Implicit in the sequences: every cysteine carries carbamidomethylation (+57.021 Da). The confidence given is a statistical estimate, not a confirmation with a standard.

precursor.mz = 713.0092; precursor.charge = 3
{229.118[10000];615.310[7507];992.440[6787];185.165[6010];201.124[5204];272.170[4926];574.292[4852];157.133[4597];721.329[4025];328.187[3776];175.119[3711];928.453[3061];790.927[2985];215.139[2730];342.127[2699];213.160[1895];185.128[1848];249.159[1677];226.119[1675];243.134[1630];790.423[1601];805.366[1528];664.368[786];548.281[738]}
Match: VEVVTPEDYLGDVM(+15.99)GDLNR, good
Modifications: oxidation on M14
Chemical formula: C91H145N23O34S
Calculated monoisotopic mass: 2136.0045 Da
Precursor error: +0.6 ppm
Bond coverage: 7 of 18
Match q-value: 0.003
Species: Pseudomonas putida
Ions assigned: 175.119 (y1) | 574.292 (y5) | 721.329 (y6) | 992.440 (y9) | 805.366 (y14++) | 229.118 (b2) | 328.187 (b3) | 928.453 (y9-CH4SO) | 201.124 (a2) | 342.127 (internal PED)

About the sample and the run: Taxonomy: Pseudomonas putida KT2440. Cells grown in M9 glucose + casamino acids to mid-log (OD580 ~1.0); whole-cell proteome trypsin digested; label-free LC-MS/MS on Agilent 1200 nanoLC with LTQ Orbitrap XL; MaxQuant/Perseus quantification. Experimental condition: strain: PaW85 (KT2440 isogenic); material: whole cells; genotype: wild type; medium: M9 glucose + casamino acids; time: mid-log phase. Proteolytic enzyme: trypsin. The measurements were made on LTQ Orbitrap XL.